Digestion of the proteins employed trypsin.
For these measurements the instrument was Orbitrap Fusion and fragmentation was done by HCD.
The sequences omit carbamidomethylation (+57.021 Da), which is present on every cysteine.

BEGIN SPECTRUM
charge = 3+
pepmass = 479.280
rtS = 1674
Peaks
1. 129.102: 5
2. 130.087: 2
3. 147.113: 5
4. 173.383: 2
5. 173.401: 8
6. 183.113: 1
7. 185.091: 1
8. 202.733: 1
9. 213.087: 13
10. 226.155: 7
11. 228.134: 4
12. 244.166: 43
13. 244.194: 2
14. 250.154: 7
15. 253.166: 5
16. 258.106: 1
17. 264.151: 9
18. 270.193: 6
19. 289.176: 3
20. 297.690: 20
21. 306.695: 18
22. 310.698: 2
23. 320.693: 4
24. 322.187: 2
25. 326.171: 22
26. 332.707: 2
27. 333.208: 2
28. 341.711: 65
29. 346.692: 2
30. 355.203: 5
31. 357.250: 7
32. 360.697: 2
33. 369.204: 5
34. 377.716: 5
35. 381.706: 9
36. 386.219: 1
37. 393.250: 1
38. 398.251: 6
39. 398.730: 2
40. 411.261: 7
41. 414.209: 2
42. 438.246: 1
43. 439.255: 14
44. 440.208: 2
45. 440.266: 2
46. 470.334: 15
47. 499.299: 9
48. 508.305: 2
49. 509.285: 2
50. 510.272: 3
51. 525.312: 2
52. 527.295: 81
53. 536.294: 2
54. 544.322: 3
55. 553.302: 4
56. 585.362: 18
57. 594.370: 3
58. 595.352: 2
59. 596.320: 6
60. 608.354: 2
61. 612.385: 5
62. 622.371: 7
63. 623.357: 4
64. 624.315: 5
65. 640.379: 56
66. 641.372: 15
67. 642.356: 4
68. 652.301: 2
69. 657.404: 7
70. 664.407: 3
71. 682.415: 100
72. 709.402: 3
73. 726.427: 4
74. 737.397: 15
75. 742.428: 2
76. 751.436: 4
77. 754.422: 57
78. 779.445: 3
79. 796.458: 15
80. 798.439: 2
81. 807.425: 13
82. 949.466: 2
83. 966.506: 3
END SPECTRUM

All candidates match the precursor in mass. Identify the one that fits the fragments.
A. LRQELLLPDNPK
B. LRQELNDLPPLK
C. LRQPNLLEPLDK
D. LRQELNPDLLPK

D - LRQELNPDLLPK.

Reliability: 0.99
Fragment ions:
  682.415 y6
  527.295 b4
  341.711 y6++
  754.422 b6
  640.379 b5
  244.166 y2
  326.171 PDL internal
  585.362 y5
  470.334 y4
  737.397 b6-NH3
  796.458 y7
  439.255 PDLL internal
  213.087 PD internal
  499.299 a4
  264.151 b4++
  622.371 b5-H2O
  357.250 y3
  226.155 y2-H2O
  398.251 b3
  270.193 b2
  253.166 b2-NH3
  147.113 y1
  369.204 b6-NH3++
  612.385 a5
  129.102 y1-H2O
  377.716 b6++
  623.357 b5-NH3
  320.693 b5++
  726.427 a6
  228.134 LN internal
  966.506 b8
  664.407 y6-H2O
  510.272 b4-NH3
  414.209 RQE internal
  509.285 b4-H2O
  398.730 y7++
  332.707 y6-H2O++
  130.087 y1-NH3
  185.091 PD-CO internal